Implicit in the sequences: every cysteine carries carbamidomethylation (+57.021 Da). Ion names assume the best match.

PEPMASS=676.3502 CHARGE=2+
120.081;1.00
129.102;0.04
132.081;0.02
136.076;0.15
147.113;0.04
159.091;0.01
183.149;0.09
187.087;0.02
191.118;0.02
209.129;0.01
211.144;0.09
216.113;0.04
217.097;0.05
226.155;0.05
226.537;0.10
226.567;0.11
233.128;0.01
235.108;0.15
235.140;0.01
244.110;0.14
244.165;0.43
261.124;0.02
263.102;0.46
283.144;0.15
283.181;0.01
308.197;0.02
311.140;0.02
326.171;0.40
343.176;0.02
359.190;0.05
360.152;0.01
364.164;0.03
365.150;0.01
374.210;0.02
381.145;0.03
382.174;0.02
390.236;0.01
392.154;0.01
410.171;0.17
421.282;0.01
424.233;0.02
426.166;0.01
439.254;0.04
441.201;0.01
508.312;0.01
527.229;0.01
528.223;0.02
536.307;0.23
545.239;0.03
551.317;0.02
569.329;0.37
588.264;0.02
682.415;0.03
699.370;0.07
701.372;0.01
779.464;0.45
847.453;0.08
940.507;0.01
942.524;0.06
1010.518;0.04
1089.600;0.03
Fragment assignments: imm. F 120.081 | y1-18 129.102 | imm. Y 136.076 | y1 147.113 | int. PL-28 183.149 | int. PL 211.144 | y2-18 226.155 | int. YP-28 233.128 | a2 235.108 | y2 244.165 | int. YP 261.124 | b2 263.102 | int. FY-28 283.144 | int. PLP 308.197 | int. FY 311.140 | int. PLD 326.171 | y3 359.190 | int. YPL 374.210 | a3 382.174 | y7^2 390.236 | b3 410.171 | int. PLPL 421.282 | int. DFY 426.166 | int. LPLD 439.254 | int. PLPLD 536.307 | y5-18 551.317 | y5 569.329 | y6 682.415 | y7 779.464 | y8 942.524 | y9 1089.600
ID: FDFYPLPLDPK [0.99]
PTMs: none; Molecular formula: C68H94N12O17; Calculated mass: 1350.6860 Da; From protein: ABC-type sugar transport system, periplasmic component (Ferpe_0452, H9UAP9); Stretches of unproven order: F1-D2, P7-L8

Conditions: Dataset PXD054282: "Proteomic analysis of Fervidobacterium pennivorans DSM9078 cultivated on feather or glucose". Sample: Fervidobacterium pennivorans DSM 9078. Experimental condition: strain: DSM 9078; genome: CP003260. Protease used: trypsin. The data come from Orbitrap Exploris 480.